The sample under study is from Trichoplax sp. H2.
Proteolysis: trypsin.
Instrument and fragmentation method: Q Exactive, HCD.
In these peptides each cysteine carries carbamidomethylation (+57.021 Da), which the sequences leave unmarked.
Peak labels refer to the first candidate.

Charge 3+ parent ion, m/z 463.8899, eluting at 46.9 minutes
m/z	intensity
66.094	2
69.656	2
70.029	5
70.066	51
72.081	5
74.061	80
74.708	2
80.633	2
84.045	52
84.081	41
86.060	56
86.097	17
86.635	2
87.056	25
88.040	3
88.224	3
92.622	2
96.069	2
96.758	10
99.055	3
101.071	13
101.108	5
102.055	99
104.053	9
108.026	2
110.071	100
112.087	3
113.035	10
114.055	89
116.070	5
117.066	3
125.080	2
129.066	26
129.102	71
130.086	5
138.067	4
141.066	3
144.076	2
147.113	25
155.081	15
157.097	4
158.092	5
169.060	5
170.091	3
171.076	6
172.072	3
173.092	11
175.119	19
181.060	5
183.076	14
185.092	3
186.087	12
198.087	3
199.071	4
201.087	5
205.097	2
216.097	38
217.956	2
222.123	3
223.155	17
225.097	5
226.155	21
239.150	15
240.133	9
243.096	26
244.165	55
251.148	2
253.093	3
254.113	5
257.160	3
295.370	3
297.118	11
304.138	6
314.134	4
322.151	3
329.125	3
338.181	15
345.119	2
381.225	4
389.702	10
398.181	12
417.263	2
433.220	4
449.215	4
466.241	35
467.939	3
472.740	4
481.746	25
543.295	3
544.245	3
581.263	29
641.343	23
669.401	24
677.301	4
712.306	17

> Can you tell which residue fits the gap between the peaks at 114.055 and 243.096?
A difference of 129.041 is observed; it matches glutamate (E), residue mass 129.043.

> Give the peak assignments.
147.113: y1
74.061: y1^2
244.165: y2
381.225: y3
641.343: y5
389.702: y6^2
433.220: y7^2
481.746: y8^2
114.055: b1
243.096: b2
314.134: b3
129.102: y1-18
130.086: y1-17
226.155: y2-18
472.740: y8-18^2
86.060: a1
304.138: int PSH-18
322.151: int PSH
398.181: int HPY
70.066: imm. P
84.045: imm. E-18
84.081: imm. K-17
87.056: imm. N
101.108: imm. K
102.055: imm. E
110.071: imm. H

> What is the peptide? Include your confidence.
1. [Acetyl]-AEANPSHPYHPK (confidence 99%)

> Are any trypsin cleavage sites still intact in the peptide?
The peptide contains none.

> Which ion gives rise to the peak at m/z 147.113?
The m/z 147.113 peak is y1, meaning the last residue (K), charge 1+.

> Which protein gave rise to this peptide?
EXPERA domain-containing protein (TRIADDRAFT_23897, B3RUE6, Trichoplax adhaerens), residues 2 to 13.

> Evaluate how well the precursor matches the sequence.
m/z calculated: 463.8897. Resulting error: +0.4 ppm.